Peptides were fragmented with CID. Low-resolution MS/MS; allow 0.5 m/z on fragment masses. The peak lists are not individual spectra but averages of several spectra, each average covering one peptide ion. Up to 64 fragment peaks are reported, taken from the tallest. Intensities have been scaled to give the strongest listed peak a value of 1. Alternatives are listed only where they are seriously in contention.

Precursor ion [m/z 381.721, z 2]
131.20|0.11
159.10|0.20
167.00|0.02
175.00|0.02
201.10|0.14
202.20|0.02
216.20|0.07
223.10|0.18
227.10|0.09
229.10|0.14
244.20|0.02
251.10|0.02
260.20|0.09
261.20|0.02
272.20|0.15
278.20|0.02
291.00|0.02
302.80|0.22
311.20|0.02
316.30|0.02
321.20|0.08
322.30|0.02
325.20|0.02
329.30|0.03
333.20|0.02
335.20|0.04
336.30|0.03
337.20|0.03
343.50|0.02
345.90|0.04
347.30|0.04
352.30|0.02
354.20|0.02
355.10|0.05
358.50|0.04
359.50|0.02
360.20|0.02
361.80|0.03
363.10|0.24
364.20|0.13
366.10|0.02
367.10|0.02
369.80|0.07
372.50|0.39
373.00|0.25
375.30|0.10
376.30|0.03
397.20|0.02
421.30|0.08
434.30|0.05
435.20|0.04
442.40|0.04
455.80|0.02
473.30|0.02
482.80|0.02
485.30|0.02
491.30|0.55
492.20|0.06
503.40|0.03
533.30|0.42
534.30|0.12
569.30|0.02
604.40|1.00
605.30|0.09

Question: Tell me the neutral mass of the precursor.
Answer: 761.427 Da, from (m/z − 1.00728) × 2.

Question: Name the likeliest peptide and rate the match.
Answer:
- SAIGLSSK | 95%

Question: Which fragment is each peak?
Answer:
a2 131.20
b2 159.10
y2-H2O 216.20
b3 272.20
y6++ 302.80
b4-H2O 311.20
y3 321.20
b4 329.30
precursor-H2O++ 372.50
y4 434.30
b5 442.40
y5-H2O 473.30
y5 491.30
y5 M+1 492.20
y6 604.40
y6 M+1 605.30

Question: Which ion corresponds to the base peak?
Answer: Ion y6 is the peak at m/z 604.40: the last 6 residues (IGLSSK), charge 1+.

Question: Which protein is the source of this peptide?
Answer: Large ribosomal subunit protein uL30m (mrpl33, O59856), residues 11 to 18.

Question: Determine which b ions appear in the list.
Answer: b2, b3, b4 and b5.

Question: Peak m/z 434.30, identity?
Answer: m/z 434.30 is y4: the last 4 residues (LSSK), charge 1+.